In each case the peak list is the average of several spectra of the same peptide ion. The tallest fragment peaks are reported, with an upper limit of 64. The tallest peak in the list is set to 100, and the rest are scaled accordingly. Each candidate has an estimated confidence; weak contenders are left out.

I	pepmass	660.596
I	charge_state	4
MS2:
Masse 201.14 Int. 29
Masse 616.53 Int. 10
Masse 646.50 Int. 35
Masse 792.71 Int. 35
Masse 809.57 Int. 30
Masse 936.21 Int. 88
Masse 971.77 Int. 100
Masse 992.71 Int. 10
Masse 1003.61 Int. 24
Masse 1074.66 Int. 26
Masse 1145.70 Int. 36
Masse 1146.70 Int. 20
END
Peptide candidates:
1. TITVLAVAN[+0.9840]GDMGHLAAGHYSLGTIR: fairly confident
Chemical formula: C115H187N33O36S
Order taken from the database: T1-V7, N9-D11, M12-L15, G18-H19, S21-R26
Assignments: y6 at 646.50 | y15^2 at 792.71 | y7 at 809.57 | y18^2 at 936.21 | y19^2 at 971.77 | y9 at 1003.61 | y10 at 1074.66 | y11 at 1145.70 | y11+i at 1146.70

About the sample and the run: The sample under study is from Zea mays. Ions fragmented via HCD. The fragment scans are low resolution (about ±0.5 m/z).